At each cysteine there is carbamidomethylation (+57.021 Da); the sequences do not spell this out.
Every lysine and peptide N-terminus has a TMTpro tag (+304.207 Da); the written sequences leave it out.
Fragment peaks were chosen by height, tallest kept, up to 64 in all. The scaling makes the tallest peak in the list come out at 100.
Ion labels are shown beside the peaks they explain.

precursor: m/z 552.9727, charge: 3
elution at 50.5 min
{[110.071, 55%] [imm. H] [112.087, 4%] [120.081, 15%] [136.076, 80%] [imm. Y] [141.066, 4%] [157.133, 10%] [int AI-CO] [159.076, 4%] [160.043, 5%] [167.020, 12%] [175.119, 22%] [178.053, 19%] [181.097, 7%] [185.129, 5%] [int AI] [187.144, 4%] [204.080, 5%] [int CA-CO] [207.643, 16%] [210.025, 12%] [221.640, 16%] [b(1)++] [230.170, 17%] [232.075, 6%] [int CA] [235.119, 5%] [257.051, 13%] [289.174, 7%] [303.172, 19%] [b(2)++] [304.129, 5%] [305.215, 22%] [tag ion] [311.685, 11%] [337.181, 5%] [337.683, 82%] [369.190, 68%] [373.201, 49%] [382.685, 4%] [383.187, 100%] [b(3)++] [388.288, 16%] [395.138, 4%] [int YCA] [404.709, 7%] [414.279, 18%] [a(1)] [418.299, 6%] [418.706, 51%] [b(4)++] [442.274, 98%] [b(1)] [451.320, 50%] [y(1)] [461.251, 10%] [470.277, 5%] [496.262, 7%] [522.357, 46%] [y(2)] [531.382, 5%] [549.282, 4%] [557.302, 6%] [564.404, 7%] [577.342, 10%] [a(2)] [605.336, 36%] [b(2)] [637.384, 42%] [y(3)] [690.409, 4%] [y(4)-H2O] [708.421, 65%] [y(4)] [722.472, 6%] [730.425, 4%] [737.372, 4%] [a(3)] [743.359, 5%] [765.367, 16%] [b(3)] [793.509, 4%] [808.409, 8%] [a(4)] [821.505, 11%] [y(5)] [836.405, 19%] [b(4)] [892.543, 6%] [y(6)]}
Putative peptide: HYCAIADAK
P(correct): 99%
Mods: only the fixed ones | Elemental formula: C61[13C]14H119N15[15N]4O20S | Theoretical neutral mass: 1655.8951 Da | Precursor error: +0.7 ppm | Bond coverage: 8 of 8 | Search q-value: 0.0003 | Observed mass: 1655.896 Da | Order not shown by the fragments: none

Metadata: The study's record names Acyrthosiphon pisum and Mus musculus. The digest was prepared with trypsin. Precursor fragmentation: HCD.